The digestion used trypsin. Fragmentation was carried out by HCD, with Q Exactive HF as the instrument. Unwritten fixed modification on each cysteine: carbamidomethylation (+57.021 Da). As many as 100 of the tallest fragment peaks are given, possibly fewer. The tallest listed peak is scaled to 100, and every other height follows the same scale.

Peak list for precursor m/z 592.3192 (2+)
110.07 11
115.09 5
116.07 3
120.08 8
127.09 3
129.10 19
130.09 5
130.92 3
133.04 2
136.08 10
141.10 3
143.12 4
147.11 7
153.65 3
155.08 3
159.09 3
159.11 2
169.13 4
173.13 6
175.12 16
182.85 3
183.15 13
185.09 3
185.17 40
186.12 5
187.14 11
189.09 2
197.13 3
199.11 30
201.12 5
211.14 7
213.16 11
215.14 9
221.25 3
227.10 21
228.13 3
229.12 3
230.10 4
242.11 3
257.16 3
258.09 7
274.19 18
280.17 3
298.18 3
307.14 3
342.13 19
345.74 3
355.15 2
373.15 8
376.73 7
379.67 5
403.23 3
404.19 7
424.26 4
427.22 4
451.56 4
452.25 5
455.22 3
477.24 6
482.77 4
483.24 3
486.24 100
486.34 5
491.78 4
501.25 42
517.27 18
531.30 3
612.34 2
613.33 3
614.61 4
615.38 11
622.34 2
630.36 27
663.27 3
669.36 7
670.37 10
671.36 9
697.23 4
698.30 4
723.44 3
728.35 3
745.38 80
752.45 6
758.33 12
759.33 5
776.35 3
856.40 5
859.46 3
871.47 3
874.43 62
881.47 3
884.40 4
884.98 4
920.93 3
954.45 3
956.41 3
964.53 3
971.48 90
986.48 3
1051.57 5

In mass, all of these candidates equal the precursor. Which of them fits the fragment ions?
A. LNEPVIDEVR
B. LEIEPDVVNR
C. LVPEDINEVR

Candidate C: LVPEDINEVR. Matching the b and y ions to the spectrum gives 4 for A, 1 for B and 10 for C.

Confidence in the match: 99%
Fragment annotation:
169.13: int(VP-CO)
175.12: y1
185.17: a2
197.13: int(VP)
199.11: int(PE-CO)
201.12: int(DI-CO)
213.16: b2
227.10: int(PE)
228.13: int(IN)
229.12: int(DI)
257.16: y2-NH3
274.19: y2
342.13: int(PED)
403.23: y3
455.22: int(PEDI)
477.24: y8-H2O^2+
486.24: y8^2+
517.27: y4
613.33: y5-NH3
630.36: y5
698.30: int(PEDINE)
745.38: y6
874.43: y7
954.45: y8-NH3
971.48: y8